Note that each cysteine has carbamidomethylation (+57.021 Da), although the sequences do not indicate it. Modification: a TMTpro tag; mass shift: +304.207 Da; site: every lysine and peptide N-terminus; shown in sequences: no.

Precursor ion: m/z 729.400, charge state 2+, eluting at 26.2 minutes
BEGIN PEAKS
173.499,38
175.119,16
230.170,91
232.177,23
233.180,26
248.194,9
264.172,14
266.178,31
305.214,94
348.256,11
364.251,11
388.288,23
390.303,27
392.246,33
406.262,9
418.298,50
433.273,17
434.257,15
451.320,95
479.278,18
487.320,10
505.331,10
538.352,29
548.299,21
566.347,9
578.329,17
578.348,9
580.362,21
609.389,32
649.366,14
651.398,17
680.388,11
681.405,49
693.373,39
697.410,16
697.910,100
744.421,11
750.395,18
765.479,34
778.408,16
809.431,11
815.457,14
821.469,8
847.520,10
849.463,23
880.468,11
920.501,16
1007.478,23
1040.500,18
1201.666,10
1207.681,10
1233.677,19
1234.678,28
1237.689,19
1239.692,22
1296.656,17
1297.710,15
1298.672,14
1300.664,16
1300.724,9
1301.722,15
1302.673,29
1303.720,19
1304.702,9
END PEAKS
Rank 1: ICAENDK [99%]
Modified residues: only the fixed ones
Monoisotopic mass: 1456.7841 Da
Bonds covered: 6 of 6
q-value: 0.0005
Stretches of unproven order: none
Interpreted peaks:
ion	m/z
y1+	451.320
cleaved tag	305.214
b1+	418.298
a1+	390.303
b6+	1007.478
y6+	1040.500
b2+	578.329
b4+	778.408
b3+	649.366
y5+	880.468
y4+	809.431
y3+	680.388
y2+	566.347

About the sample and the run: Species: Rattus norvegicus. The sample: material: whole brain. The proteins underwent trypsin digestion. Instrument = Orbitrap Fusion; fragmentation = HCD.